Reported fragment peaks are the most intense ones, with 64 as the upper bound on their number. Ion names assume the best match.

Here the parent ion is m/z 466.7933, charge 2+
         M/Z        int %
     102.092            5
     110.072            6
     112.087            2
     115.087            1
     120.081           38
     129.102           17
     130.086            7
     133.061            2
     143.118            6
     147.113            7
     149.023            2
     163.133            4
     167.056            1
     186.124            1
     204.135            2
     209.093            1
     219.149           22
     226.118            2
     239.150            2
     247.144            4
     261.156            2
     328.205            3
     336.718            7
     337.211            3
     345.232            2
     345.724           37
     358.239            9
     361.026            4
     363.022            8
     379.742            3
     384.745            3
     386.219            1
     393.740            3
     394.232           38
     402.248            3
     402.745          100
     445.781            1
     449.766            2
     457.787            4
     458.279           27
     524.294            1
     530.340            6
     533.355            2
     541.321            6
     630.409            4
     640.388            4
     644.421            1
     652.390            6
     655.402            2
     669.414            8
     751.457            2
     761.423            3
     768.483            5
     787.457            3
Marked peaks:
112.09,immonium R-NH3
120.08,immonium F
129.10,y1-H2O
130.09,y1-NH3
147.11,y1
219.15,a2
247.14,b2
261.16,y2
328.21,b5-NH3++
336.72,b5++
384.75,y6-NH3++
386.22,b3-NH3
393.74,b6++
457.79,precursor-H2O++
458.28,precursor-NH3++
530.34,y4
655.40,b5-NH3
669.41,y5-NH3
768.48,y6-NH3
Possible identities:
#1 FVRLRNK - probable
Formula: C42H73N15O9; Theoretical neutral mass: 931.5716 Da; Cleavages seen: 4 of 6; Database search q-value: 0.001; Protein: Prelamin-A/C (Lmna, P48678); Protein positions: 451-457; Organism: Mus musculus; Precursor neutral mass: 931.572 Da; Order not fixed by the main ion series: F1-V2, L4-R5

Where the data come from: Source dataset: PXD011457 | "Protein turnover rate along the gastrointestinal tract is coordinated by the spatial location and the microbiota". Derived from Mus musculus. Sample details: fraction: SAX fraction pH 3. The proteins had been digested by trypsin. The fragments were produced by HCD.